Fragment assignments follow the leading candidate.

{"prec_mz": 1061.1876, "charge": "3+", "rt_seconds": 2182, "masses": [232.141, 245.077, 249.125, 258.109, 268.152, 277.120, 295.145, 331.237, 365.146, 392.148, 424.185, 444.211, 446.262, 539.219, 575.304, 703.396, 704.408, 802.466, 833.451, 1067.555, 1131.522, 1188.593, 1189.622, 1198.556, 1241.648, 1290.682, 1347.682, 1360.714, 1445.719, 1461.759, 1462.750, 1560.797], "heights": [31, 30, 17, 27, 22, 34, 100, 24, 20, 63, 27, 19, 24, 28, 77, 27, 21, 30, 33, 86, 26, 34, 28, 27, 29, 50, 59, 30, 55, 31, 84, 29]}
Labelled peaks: y3 at 331.237; y4 at 446.262; y5 at 575.304; y6 at 703.396; y7 at 802.466; y10 at 1188.593; y12 at 1360.714; y13 at 1461.759; y14 at 1560.797; b2 at 295.145; b3 at 424.185; b4 at 539.219; int(FED) at 392.148
Best candidate: FFEDYGLFM[Oxidation]REGIVTATEQEVKEDIAK
Probability: 90%
PTMs: oxidation on M9
Molecular formula: C143H217N33O47S
Precursor mass error: +2.7 ppm
Intensity explained: 43%
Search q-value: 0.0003
From protein: Heat shock protein 75 kDa, mitochondrial (TRAP1, Q12931)
Protein positions: 440-466
Order not shown by the fragments: Y5-I13, A16-T17, E18-E20, I25-K27

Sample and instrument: Organism(s): Homo sapiens. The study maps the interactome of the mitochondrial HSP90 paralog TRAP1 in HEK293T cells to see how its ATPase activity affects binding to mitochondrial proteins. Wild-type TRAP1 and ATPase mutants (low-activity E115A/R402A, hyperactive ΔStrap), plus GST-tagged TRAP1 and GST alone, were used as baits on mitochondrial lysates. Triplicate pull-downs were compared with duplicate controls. The sample: strain: HEK293T; material: mitochondrial lysate pull-down; treatment: bait: TRAP1 wild type. Digestion enzyme: trypsin. The fragmentation method was HCD, and the measurements were made on Q Exactive.